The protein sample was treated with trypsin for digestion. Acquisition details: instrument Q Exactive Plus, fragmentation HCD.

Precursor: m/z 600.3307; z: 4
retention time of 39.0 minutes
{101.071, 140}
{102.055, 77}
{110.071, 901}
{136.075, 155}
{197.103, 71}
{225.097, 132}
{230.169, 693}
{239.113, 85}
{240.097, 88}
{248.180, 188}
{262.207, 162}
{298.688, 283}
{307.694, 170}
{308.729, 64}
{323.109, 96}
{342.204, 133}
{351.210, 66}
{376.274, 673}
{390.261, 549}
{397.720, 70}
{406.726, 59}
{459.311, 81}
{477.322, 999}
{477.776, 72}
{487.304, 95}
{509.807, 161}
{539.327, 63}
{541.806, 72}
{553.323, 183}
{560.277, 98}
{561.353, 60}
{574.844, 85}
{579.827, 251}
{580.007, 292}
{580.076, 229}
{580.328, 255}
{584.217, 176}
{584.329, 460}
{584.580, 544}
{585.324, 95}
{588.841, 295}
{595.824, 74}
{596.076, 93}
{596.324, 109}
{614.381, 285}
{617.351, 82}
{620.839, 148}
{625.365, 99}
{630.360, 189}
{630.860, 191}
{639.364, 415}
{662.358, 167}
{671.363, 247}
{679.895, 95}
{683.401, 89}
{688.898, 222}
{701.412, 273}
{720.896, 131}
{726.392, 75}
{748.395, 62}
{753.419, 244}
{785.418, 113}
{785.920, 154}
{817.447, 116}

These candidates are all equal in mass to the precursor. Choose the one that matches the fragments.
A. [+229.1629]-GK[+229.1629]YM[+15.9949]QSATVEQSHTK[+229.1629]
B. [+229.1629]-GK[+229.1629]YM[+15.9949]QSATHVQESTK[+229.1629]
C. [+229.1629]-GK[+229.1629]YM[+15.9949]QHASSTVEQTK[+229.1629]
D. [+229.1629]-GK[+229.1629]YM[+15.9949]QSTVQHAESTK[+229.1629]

The answer is A. Looking at matched b and y ions, we get 13 for A, 8 for B, 4 for C and 5 for D.

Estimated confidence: near certain, 99%
Fragment assignments:
376.274,y1 +K[+229.1629]
477.322,y2 +T
614.381,y3 +H
307.694,y3²⁺
701.412,y4 +S
351.210,y4²⁺
477.776,b4²⁺
541.806,b5²⁺ +Q
585.324,b6²⁺ +S
620.839,b7²⁺ +A
671.363,b8²⁺ +T
720.896,b9²⁺ +V
785.418,b10²⁺ +E
459.311,y2-H2O
298.688,y3-H2O²⁺
683.401,y4-H2O
342.204,y4-H2O²⁺
406.726,y5-NH3²⁺
662.358,b8-H2O²⁺
584.329,precursor-CH4SO⁴⁺
595.824,precursor-H2O⁴⁺
596.076,precursor-NH3⁴⁺
197.103,int. SH-CO
225.097,int. SH
239.113,int. HT
101.071,imm(Q)
102.055,imm(E)
110.071,imm(H)
136.075,imm(Y)
230.169,tag ion
584.580,precursor-CH4SO⁴⁺ iso1
596.324,precursor-NH3⁴⁺ iso1
785.920,b10²⁺ iso1